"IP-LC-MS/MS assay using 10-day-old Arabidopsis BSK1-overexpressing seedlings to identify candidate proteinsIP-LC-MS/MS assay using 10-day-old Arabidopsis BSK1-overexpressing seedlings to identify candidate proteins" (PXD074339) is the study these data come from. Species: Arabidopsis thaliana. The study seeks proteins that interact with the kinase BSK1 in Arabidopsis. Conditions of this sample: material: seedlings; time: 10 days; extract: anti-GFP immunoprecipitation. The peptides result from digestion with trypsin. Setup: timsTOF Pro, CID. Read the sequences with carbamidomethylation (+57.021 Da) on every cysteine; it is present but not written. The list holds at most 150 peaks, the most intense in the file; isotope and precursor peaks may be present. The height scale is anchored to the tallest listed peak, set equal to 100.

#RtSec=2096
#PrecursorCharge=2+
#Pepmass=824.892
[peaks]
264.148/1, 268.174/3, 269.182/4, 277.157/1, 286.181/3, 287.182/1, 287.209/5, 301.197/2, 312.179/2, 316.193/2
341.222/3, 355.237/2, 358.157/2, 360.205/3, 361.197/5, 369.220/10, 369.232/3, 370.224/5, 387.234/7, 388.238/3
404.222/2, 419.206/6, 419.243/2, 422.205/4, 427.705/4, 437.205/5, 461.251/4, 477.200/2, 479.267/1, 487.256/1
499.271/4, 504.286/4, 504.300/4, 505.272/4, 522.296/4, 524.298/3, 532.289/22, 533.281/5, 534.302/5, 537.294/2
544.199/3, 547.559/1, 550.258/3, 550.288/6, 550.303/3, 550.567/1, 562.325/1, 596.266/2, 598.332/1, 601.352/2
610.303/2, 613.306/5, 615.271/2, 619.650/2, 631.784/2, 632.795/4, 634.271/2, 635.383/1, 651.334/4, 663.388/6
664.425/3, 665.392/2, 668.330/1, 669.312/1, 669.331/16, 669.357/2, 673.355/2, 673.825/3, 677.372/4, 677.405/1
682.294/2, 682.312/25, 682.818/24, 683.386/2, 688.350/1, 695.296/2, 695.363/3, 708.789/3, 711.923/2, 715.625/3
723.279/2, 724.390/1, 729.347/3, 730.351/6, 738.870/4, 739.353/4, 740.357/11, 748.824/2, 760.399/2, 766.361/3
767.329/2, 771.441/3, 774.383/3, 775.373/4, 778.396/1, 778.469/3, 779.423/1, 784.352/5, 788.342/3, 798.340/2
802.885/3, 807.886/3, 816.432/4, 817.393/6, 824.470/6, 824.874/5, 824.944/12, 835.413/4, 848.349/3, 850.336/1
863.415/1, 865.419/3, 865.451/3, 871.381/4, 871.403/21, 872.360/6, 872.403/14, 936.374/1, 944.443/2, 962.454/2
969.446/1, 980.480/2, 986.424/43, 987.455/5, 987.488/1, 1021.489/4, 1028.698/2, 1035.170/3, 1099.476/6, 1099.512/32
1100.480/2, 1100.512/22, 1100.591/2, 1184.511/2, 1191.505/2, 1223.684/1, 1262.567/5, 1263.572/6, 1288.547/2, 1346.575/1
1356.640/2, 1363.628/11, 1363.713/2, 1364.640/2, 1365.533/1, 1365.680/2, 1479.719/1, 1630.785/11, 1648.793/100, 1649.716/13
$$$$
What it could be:
1. TALTYIDSDGNWHR - 0.99
Mods: none; Calculated monoisotopic mass: 1647.7641 Da; Bond coverage: 9 of 13; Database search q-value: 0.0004; Precursor neutral mass: 1647.769 Da; Order not shown by the fragments: A2-L3, G10-W12, H13-R14
Peak identities:
* 286.181 = b3+
* 312.179 = y2+
* 358.157 = internal-GNW
* 369.220 = b4-H2O+
* 370.224 = b4-H2O+ isotope
* 387.234 = b4+
* 388.238 = b4+ isotope
* 522.296 = a5+
* 532.289 = b5-H2O+
* 550.258 = y9++
* 550.288 = b5+
* 631.784 = y10++
* 635.383 = a6+
* 663.388 = b6+
* 669.331 = y5+
* 682.312 = y11++
* 682.818 = y11++ isotope
* 730.351 = y12-NH3++
* 760.399 = b7-H2O+
* 767.329 = y6-NH3+
* 774.383 = y13++
* 778.396 = b7+
* 784.352 = y6+
* 865.419 = b8+
* 871.381 = y7+
* 962.454 = b9-H2O+
* 980.480 = b9+
* 986.424 = y8+
* 1099.476 = y9+
* 1100.480 = y9+ isotope
* 1262.567 = y10+
* 1263.572 = y10+ isotope
* 1346.575 = y11-NH3+
* 1363.628 = y11+
* 1364.640 = y11+ isotope
* 1648.793 = prec+